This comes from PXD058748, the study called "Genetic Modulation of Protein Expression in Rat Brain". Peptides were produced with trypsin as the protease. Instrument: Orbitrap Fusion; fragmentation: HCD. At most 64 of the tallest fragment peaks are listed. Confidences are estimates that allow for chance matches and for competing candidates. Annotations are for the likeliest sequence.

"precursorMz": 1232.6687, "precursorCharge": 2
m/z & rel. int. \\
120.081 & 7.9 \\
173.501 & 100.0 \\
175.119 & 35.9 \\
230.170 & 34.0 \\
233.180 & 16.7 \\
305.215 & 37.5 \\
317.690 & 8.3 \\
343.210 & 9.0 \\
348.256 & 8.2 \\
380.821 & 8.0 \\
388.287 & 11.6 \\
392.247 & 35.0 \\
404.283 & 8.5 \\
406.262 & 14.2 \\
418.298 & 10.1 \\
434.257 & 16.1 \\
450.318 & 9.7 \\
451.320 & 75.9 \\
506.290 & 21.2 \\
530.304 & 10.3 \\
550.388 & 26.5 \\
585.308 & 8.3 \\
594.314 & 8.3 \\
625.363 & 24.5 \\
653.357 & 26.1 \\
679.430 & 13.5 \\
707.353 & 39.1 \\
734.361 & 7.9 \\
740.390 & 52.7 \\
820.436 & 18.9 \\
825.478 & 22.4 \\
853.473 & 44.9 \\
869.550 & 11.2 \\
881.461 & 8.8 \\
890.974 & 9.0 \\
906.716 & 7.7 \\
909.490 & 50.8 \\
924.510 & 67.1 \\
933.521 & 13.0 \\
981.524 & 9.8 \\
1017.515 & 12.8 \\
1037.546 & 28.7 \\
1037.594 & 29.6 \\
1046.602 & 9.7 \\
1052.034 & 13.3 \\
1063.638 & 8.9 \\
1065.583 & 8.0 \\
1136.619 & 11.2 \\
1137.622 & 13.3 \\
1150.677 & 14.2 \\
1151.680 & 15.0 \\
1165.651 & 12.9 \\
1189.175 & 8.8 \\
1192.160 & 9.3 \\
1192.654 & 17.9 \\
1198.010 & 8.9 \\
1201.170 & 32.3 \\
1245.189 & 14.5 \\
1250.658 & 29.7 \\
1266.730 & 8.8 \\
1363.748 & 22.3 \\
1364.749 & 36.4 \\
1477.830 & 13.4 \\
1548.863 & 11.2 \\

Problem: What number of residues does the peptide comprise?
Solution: 22 amino acid residues.

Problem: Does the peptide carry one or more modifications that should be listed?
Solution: Yes, as follows: a TMTpro tag on the N-terminus and oxidation on M17.

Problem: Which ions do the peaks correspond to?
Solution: 175.12 -> y1 +R, 530.30 -> y5, 734.36 -> y7 +GM[Oxidation], 392.25 -> b1 +[TMTpro]-S, 506.29 -> b2 +N, 653.36 -> b3 +F, 740.39 -> b4 +S, 853.47 -> b5 +L, 924.51 -> b6 +A, 1037.59 -> b7 +I, 1150.68 -> b8 +L, 909.49 -> y10-64, 1037.55 -> y12-64, 1136.62 -> y13-64, 1250.66 -> y14-64, 1363.75 -> y15-64, 625.36 -> a3, 825.48 -> a5, 120.08 -> imm F, 305.22 -> whole tag, 1137.62 -> y13-64 iso1, 1151.68 -> b8 iso1, 1364.75 -> y15-64 iso1

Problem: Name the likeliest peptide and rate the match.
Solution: [TMTpro]-SNFSLAILNVGAPAAGM[Oxidation]NAAVR
How sure: very high, 99%

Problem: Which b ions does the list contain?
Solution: b1, b2, b3, b4, b5, b6, b7 and b8.